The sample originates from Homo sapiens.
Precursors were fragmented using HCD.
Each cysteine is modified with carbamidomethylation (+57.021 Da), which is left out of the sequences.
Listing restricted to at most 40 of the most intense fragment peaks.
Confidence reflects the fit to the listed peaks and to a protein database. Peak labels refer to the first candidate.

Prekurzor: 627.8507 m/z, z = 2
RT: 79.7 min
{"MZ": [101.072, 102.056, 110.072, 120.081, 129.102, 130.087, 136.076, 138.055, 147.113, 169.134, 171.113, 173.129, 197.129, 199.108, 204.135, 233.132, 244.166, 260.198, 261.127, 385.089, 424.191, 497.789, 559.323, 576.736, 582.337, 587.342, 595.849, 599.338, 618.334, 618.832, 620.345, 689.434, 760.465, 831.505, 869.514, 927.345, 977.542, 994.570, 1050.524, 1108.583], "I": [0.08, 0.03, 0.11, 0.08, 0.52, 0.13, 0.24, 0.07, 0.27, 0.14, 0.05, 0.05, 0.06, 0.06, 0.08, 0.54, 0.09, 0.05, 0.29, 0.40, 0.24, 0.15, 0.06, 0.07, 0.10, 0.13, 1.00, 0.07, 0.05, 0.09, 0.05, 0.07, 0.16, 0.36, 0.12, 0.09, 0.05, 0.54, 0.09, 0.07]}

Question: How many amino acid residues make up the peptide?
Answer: Its length is 11 residues.

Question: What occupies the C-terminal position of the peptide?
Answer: Residue: lysine (K).

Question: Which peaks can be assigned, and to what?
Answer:
595.849	precursor-CH4SO²⁺
233.132	a2
994.570	y9
129.102	y1-H2O
831.505	y8
261.127	b2
147.113	y1
424.191	b3
136.076	Imm-Y
760.465	y7
497.789	y9²⁺
130.087	y1-NH3
1108.583	b10
689.434	y6
197.129	b2-CH4SO
977.542	y9-NH3
260.198	y2

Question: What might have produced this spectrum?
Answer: M[Oxidation]LYAATRATLK (confident, 99%)

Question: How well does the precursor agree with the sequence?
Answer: The error is +5.3 ppm, given a calculated m/z of 627.8474.